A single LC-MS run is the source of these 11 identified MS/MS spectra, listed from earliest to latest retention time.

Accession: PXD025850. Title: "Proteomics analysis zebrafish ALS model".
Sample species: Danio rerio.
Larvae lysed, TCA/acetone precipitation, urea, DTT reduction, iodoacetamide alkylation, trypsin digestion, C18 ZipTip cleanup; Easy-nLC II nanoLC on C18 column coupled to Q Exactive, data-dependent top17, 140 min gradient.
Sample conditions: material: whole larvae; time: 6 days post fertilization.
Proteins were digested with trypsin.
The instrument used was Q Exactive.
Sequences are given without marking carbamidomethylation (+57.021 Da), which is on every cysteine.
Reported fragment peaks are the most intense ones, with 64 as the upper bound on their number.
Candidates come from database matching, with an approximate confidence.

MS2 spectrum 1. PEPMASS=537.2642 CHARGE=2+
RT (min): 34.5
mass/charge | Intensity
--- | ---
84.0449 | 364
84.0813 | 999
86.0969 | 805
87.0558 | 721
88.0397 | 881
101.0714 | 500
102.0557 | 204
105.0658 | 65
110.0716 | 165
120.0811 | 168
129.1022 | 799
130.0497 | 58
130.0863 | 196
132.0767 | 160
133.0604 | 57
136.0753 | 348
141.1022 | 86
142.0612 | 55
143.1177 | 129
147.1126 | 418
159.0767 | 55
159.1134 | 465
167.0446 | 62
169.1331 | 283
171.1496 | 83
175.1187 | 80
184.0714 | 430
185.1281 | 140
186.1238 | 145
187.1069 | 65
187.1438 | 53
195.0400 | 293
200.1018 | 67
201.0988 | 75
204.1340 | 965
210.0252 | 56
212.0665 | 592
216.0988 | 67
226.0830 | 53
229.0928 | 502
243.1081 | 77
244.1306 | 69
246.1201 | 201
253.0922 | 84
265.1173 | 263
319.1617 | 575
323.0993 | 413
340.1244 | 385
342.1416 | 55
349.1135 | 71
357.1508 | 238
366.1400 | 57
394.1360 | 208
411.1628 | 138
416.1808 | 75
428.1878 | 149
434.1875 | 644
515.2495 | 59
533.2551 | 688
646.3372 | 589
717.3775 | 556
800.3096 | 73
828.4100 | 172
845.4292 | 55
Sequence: NNQALVDDGK (0.99)
Elemental formula: C43H72N14O18
Theoretical neutral mass: 1072.5149 Da
Organism: Danio rerio
Observed mass: 1072.514 Da
Fragment ions: 84.08 (Imm-K-NH3), 204.13 (y(2)), 88.04 (Imm-D), 86.10 (Imm-L/I), 129.10 (y(1)-H2O), 87.06 (a(1)), 533.26 (y(5)), 434.19 (y(4)), 212.07 (b(2)-NH3), 646.34 (y(6)), 319.16 (y(3)), 717.38 (y(7)), 229.09 (b(2)), 101.07 (Imm-Q), 147.11 (y(1)), 340.12 (b(3)-NH3), 84.04 (Imm-Q-NH3), 357.15 (b(3)), 130.09 (y(1)-NH3), 828.41 (y(8)-NH3), 428.19 (b(4)), 186.12 (y(2)-H2O), 185.13 (int(AL)), 411.16 (b(4)-NH3), 243.11 (int(NQ)), 416.18 (y(4)-H2O), 201.10 (a(2)), 200.10 (int(QA)), 187.11 (y(2)-NH3), 515.25 (y(5)-H2O), 845.43 (y(8))

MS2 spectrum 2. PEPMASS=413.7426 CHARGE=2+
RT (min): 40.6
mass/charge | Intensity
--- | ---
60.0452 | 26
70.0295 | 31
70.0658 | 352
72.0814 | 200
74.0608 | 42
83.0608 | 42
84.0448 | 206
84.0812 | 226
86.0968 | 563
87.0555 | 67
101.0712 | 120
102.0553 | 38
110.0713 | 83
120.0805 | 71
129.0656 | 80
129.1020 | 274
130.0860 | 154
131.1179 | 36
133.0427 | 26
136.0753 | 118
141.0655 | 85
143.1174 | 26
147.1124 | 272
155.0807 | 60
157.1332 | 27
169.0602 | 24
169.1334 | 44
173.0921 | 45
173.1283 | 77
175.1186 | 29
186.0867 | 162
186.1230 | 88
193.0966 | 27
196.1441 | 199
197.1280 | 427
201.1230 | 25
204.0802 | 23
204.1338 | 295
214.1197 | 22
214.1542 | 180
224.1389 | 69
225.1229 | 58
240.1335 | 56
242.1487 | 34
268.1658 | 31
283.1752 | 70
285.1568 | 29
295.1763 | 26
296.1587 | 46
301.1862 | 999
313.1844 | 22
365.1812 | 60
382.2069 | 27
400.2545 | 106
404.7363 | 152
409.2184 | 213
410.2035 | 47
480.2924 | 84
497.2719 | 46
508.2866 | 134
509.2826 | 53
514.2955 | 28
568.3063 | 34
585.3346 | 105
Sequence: QLANVPGK (0.99)
Elemental formula: C36H63N11O11
Theoretical neutral mass: 825.4709 Da
Observed mass: 825.471 Da
Fragment ions: 301.19 (y(3)), 86.10 (Imm-L/I), 197.13 (int(VP)), 70.07 (Imm-P), 204.13 (y(2)), 129.10 (y(1)-H2O), 147.11 (y(1)), 84.08 (Imm-K-NH3), 409.22 (b(4)-H2O), 84.04 (Imm-Q-NH3), 72.08 (Imm-V), 214.15 (a(2)), 186.09 (int(AN)), 130.09 (y(1)-NH3), 404.74 (p-H2O 2+), 508.29 (b(5)-H2O), 101.07 (a(1)), 400.25 (y(4)), 585.33 (y(6)), 186.12 (y(2)-H2O), 283.18 (y(3)-H2O), 224.14 (b(2)-H2O), 87.06 (Imm-N), 155.08 (int(PG)), 225.12 (b(2)-NH3), 410.20 (b(4)-NH3), 296.16 (b(3)-NH3), 497.27 (y(5)-NH3), 169.13 (int(VP-CO)), 242.15 (b(2)), 568.31 (y(6)-NH3), 285.16 (int(ANV)), 514.30 (y(5)), 382.21 (int(ANVP)), 295.18 (b(3)-H2O), 214.12 (int(NV)), 313.18 (b(3))

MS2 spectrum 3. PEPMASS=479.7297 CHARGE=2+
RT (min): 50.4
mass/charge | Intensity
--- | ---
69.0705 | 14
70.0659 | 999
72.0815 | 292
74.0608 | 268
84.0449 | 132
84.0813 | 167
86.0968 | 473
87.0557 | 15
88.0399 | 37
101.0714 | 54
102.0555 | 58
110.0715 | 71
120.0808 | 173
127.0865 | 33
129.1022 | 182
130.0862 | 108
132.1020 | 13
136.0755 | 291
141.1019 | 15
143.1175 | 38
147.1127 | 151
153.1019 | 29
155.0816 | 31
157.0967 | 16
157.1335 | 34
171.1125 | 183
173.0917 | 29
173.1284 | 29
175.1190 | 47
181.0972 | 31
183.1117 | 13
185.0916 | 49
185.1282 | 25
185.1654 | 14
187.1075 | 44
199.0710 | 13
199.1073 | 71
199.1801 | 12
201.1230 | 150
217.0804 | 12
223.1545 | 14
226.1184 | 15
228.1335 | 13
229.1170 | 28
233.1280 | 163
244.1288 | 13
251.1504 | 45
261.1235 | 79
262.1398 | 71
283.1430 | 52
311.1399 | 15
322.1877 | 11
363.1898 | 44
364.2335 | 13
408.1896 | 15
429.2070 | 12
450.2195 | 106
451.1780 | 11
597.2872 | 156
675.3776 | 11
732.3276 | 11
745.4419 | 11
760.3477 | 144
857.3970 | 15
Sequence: TPYFSTDK (0.99)
Elemental formula: C44H63N9O15
Theoretical neutral mass: 957.4444 Da
Observed mass: 957.445 Da
Fragment ions: 70.07 (Imm-P), 136.08 (Imm-Y), 74.06 (a(1)), 171.11 (a(2)), 129.10 (y(1)-H2O), 120.08 (Imm-F), 84.08 (Imm-K-NH3), 233.13 (int(PY-CO)), 597.29 (y(5)), 147.11 (y(1)), 760.35 (y(6)), 130.09 (y(1)-NH3), 450.22 (y(4)), 261.12 (int(PY)), 262.14 (y(2)), 199.11 (b(2)), 283.14 (int(YF-CO)), 363.19 (y(3)), 88.04 (Imm-D), 181.10 (b(2)-H2O), 408.19 (int(PYF)), 311.14 (int(YF)), 857.40 (y(7)), 244.13 (y(2)-H2O), 199.07 (int(TD-H2O)), 429.21 (y(7) 2+), 217.08 (int(TD))

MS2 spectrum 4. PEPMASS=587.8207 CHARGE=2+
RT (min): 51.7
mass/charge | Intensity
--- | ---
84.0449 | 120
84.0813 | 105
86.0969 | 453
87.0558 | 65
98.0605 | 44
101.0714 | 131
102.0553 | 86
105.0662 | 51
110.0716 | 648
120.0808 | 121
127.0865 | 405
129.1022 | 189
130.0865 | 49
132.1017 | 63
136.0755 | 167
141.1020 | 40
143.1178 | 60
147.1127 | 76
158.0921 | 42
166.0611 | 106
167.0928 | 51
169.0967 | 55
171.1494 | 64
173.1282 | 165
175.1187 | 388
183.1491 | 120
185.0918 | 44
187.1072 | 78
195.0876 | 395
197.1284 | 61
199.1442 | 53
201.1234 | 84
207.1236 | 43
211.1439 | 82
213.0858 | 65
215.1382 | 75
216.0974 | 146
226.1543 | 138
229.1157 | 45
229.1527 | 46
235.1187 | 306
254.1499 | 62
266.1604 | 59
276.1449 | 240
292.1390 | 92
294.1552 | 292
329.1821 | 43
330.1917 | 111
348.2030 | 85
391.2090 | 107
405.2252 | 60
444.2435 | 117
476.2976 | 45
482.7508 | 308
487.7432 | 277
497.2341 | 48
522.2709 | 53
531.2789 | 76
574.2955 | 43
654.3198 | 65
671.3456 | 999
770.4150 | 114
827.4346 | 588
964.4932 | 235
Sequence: IPHGVPGVQDR (0.99)
Elemental formula: C51H83N17O15
Theoretical neutral mass: 1173.6255 Da
Organism: Danio rerio
Observed mass: 1173.627 Da
Fragment ions: 671.35 (y(6)), 110.07 (Imm-H), 827.43 (y(8)), 86.10 (Imm-L/I), 195.09 (int(HG)), 175.12 (y(1)), 482.75 (y(9) 2+), 235.12 (int(PH)), 294.16 (int(HGV)), 964.49 (y(9)), 101.07 (Imm-Q), 84.04 (Imm-Q-NH3), 183.15 (a(2)), 770.42 (y(7)), 330.19 (b(3)-H2O), 391.21 (int(PHGV)), 292.14 (int(PHG)), 348.20 (b(3)), 211.14 (b(2)), 531.28 (y(10) 2+), 654.32 (y(6)-NH3), 254.15 (int(GVP)), 197.13 (int(VP)), 405.23 (b(4)), 522.27 (y(10)-H2O 2+), 167.09 (int(HG-CO)), 497.23 (int(PGVQD)), 207.12 (int(PH-CO)), 574.30 (y(5)), 158.09 (y(1)-NH3)

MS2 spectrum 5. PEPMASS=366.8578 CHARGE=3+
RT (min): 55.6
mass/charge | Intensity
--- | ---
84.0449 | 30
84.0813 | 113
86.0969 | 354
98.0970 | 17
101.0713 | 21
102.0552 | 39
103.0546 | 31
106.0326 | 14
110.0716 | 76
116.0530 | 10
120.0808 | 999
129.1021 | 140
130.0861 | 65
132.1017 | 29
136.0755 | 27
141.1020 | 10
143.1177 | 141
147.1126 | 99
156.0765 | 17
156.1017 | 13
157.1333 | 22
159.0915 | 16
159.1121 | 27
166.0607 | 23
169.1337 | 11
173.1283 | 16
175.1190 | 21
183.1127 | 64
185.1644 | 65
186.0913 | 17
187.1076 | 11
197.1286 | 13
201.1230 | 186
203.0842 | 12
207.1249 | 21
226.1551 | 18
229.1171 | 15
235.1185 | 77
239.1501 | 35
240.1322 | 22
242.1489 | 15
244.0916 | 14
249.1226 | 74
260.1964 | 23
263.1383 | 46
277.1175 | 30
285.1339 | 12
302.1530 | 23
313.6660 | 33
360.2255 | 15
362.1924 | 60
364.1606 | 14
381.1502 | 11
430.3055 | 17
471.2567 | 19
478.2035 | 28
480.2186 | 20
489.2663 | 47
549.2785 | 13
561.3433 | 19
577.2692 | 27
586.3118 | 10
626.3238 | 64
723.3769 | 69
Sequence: FEVPHENVK (0.99)
Elemental formula: C50H75N13O15
Theoretical neutral mass: 1097.5506 Da
Organism: Danio rerio
Observed mass: 1097.552 Da
Fragment ions: 120.08 (Imm-F), 201.12 (int(EV-CO)), 129.10 (y(1)-H2O), 84.08 (Imm-K-NH3), 147.11 (y(1)), 235.12 (int(PH)), 110.07 (Imm-H), 249.12 (a(2)), 723.38 (y(6)), 130.09 (y(1)-NH3), 626.32 (y(5)), 362.19 (y(6) 2+), 489.27 (y(4)), 102.06 (Imm-E), 313.67 (y(5) 2+), 277.12 (b(2)), 84.04 (Imm-E-H2O), 478.20 (int(PHEN)), 577.27 (int(PHENV)), 207.12 (int(PH-CO)), 480.22 (int(HENV)), 471.26 (y(4)-H2O), 229.12 (int(EV)), 360.23 (y(3)), 364.16 (int(PHE)), 244.09 (int(EN)), 197.13 (int(VP)), 169.13 (int(VP-CO)), 381.15 (int(HEN))

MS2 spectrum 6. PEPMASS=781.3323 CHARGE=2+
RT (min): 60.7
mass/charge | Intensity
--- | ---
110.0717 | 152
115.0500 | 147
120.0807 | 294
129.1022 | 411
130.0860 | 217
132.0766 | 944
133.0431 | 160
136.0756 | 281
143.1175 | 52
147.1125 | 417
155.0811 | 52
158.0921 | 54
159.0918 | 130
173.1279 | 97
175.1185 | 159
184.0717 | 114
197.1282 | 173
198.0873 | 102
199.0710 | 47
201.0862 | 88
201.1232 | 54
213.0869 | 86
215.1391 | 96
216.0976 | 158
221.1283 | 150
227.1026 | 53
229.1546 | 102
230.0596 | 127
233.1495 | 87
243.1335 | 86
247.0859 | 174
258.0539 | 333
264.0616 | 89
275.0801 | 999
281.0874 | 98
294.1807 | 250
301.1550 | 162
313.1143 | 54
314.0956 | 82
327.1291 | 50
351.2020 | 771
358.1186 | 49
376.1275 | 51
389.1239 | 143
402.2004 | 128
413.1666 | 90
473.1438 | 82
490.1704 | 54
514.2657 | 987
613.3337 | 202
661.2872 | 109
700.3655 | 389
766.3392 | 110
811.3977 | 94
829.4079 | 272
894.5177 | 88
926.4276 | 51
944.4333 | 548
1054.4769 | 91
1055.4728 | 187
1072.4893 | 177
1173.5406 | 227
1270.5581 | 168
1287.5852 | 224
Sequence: NCNTQDESVYGFK (0.99)
Elemental formula: C65H96N18O25S
Theoretical neutral mass: 1560.6515 Da
Organism: Danio rerio
Observed mass: 1560.650 Da
Fragment ions: 275.08 (b(2)), 514.27 (y(4)), 351.20 (y(3)), 944.43 (y(8)), 147.11 (y(1)), 129.10 (y(1)-H2O), 700.37 (y(6)), 258.05 (b(2)-NH3), 120.08 (Imm-F), 136.08 (Imm-Y), 829.41 (y(7)), 294.18 (y(2)), 1173.54 (y(10)), 1287.59 (y(11)), 130.09 (y(1)-NH3), 613.33 (y(5)), 1055.47 (y(9)-NH3), 1072.49 (y(9)), 247.09 (a(2)), 1270.56 (y(11)-NH3), 133.04 (Imm-C(cam)), 216.10 (int(NT)), 389.12 (b(3)), 198.09 (int(NT-H2O)), 811.40 (y(7)-H2O), 1054.48 (y(9)-H2O), 473.14 (b(4)-NH3), 490.17 (b(4)), 376.13 (int(CNT)), 926.43 (y(8)-H2O), 358.12 (int(CNT-H2O))

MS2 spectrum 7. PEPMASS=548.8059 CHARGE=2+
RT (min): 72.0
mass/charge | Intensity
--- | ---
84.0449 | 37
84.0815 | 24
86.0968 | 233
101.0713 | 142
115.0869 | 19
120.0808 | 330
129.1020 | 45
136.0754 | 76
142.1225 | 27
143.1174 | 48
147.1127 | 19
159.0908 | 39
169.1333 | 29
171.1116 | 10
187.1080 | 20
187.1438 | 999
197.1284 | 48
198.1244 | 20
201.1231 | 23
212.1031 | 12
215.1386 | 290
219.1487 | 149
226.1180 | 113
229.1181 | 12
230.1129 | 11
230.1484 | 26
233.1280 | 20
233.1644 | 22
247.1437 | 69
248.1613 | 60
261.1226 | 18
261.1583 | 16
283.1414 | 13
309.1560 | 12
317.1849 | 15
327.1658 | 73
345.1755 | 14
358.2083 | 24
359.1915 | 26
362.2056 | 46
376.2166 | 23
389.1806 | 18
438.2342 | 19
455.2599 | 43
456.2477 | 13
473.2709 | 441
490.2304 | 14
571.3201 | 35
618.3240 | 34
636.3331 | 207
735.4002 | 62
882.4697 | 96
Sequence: TLFVYPQTK (0.99)
Elemental formula: C53H81N11O14
Theoretical neutral mass: 1095.5964 Da
Organism: Danio rerio
Observed mass: 1095.597 Da
Fragment ions: 187.14 (a(2)), 473.27 (y(4)), 120.08 (Imm-F), 215.14 (b(2)), 86.10 (Imm-L/I), 636.33 (y(5)), 219.15 (int(FV-CO)), 101.07 (Imm-Q), 226.12 (int(PQ)), 882.47 (y(7)), 136.08 (Imm-Y), 327.17 (int(PQT)), 247.14 (int(FV)), 735.40 (y(6)), 248.16 (y(2)), 197.13 (b(2)-H2O), 362.21 (b(3)), 129.10 (y(1)-H2O), 455.26 (y(4)-H2O), 84.04 (Imm-Q-NH3), 618.32 (y(5)-H2O), 230.15 (y(2)-H2O), 359.19 (y(3)-NH3), 84.08 (Imm-K-NH3), 358.21 (y(3)-H2O), 376.22 (y(3)), 233.16 (int(LF-CO)), 233.13 (int(YP-CO)), 198.12 (int(PQ-CO)), 147.11 (y(1)), 261.12 (int(YP)), 389.18 (int(YPQ)), 261.16 (int(LF)), 490.23 (int(YPQT)), 456.25 (y(4)-NH3), 212.10 (int(QT-H2O)), 309.16 (int(PQT-H2O)), 230.11 (int(QT))

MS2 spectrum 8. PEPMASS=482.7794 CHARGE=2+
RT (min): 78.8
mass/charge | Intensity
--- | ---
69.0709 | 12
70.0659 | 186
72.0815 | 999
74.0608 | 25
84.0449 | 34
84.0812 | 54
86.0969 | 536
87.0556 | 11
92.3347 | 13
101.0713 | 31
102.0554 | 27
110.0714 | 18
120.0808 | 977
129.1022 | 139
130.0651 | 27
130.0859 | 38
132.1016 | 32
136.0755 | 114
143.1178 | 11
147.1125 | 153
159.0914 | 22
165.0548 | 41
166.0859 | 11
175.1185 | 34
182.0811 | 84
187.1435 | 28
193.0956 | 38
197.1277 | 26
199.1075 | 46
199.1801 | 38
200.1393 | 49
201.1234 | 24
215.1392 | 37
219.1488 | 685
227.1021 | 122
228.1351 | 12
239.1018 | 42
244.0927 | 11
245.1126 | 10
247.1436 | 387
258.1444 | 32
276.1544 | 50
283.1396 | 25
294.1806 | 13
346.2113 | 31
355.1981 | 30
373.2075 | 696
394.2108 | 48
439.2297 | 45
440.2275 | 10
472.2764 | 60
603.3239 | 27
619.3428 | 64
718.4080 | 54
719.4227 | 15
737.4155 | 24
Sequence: VFVFVPEK (0.99)
Elemental formula: C49H73N9O11
Theoretical neutral mass: 963.5430 Da
Organism: Danio rerio
Observed mass: 963.544 Da
Fragment ions: 72.08 (Imm-V), 120.08 (Imm-F), 373.21 (y(3)), 219.15 (a(2)), 247.14 (b(2)), 70.07 (Imm-P), 147.11 (y(1)), 129.10 (y(1)-H2O), 227.10 (int(PE)), 619.34 (y(5)), 472.28 (y(4)), 718.41 (y(6)), 84.08 (Imm-K-NH3), 276.15 (y(2)), 394.21 (int(FVF)), 199.11 (int(PE-CO)), 130.09 (y(1)-NH3), 84.04 (Imm-E-H2O), 258.14 (y(2)-H2O), 346.21 (b(3)), 355.20 (y(3)-H2O), 102.06 (Imm-E), 197.13 (int(VP))

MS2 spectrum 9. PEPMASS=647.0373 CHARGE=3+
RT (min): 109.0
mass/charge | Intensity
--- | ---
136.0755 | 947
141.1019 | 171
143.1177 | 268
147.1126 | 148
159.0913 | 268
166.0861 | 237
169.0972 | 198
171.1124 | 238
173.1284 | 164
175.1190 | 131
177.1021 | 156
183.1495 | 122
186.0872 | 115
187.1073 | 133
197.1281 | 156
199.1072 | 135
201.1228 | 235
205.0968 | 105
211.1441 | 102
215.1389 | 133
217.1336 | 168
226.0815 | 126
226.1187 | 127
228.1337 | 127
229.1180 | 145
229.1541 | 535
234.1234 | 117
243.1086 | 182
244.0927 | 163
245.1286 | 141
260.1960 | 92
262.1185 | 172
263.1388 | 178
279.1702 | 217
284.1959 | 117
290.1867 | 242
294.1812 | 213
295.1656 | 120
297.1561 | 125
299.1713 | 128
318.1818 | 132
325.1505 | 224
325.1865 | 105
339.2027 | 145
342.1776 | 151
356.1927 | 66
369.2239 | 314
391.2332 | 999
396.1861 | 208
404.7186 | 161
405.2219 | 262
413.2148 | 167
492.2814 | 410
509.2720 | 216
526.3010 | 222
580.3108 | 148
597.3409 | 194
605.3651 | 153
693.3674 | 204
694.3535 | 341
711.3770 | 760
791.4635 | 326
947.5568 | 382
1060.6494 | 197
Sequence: QNVAIANPALGVSVLTPFK (0.99)
Elemental formula: C89H147N23O25
Theoretical neutral mass: 1938.0938 Da
Organism: Danio rerio
Observed mass: 1938.090 Da
Fragment ions: 391.23 (y(3)), 711.38 (b(7)), 492.28 (y(4)), 947.56 (y(9)), 694.35 (b(7)-NH3), 791.46 (y(7)), 143.12 (int(VA-CO)), 171.11 (int(VA)), 325.15 (b(3)-NH3), 526.30 (b(5)), 509.27 (b(5)-NH3), 294.18 (y(2)), 396.19 (b(4)-NH3), 693.37 (b(7)-H2O), 169.10 (int(PA)), 1060.65 (y(10)), 597.34 (b(6)), 243.11 (b(2)), 141.10 (int(PA-CO)), 217.13 (int(PF-CO)), 413.21 (b(4)), 197.13 (int(LT-H2O)), 605.37 (y(5)), 342.18 (b(3)), 147.11 (y(1)), 580.31 (b(6)-NH3), 339.20 (int(PALG)), 245.13 (int(PF)), 199.11 (int(TP)), 215.14 (int(LT)), 187.11 (int(VS)), 299.17 (int(IAN)), 226.08 (b(2)-NH3), 284.20 (int(VAI)), 186.09 (int(AN))

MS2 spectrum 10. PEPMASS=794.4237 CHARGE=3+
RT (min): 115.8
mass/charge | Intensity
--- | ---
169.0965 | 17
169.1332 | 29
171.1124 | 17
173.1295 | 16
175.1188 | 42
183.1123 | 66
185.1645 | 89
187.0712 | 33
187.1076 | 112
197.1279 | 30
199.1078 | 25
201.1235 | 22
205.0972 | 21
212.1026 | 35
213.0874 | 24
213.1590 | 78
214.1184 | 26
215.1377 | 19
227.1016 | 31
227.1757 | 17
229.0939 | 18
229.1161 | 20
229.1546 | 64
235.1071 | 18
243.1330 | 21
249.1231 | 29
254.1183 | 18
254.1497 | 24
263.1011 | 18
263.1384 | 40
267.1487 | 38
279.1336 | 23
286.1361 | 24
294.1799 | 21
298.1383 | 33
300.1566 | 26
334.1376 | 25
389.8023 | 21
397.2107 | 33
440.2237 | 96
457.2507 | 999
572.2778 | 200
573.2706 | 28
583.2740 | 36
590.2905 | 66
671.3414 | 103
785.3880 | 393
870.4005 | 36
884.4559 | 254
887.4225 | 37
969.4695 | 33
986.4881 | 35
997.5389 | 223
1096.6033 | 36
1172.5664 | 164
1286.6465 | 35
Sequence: FTLNNPEAVEGLVLVNVDPNAR (0.99)
Elemental formula: C105H169N29O34
Theoretical neutral mass: 2380.2387 Da
Organism: Danio rerio
Observed mass: 2380.249 Da
Fragment ions: 457.25 (y(4)), 785.39 (y(7)), 884.46 (y(8)), 997.54 (y(9)), 572.28 (y(5)), 1172.57 (b(11)), 671.34 (y(6)), 440.22 (y(4)-NH3), 185.16 (int(LV-CO)), 213.16 (int(LV)), 590.29 (b(5)), 175.12 (y(1)), 887.42 (b(8)), 870.40 (b(8)-NH3), 1096.60 (y(10)), 583.27 (int(PEAVEG)), 986.49 (b(9)), 212.10 (int(NP)), 298.14 (int(PEA)), 187.07 (int(EG)), 969.47 (b(9)-NH3), 227.10 (int(PE)), 197.13 (int(TL-H2O)), 249.12 (b(2)), 573.27 (b(5)-NH3), 214.12 (int(VN)), 300.16 (int(EAV)), 199.11 (int(PE-CO)), 213.09 (int(DP)), 201.12 (int(VE-CO)), 229.12 (int(VE)), 215.14 (int(TL)), 229.09 (int(NN)), 171.11 (int(AV))

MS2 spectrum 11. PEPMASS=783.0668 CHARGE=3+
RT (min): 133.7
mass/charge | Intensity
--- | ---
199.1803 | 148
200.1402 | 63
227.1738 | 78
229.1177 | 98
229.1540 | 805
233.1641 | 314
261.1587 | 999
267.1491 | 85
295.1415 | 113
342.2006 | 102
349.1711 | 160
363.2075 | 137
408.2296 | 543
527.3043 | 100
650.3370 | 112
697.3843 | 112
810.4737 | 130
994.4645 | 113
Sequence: LLDLQNLIDSLDNTETTVSDK (0.90)
Elemental formula: C99H167N25O40
Theoretical neutral mass: 2346.1802 Da
Organism: Danio rerio
Observed mass: 2346.179 Da
Fragment ions: 349.17 (y(3)), 199.18 (a(2)), 810.47 (b(7)), 994.46 (y(9)), 650.34 (y(6)), 697.38 (b(6)), 342.20 (b(3)), 227.17 (b(2))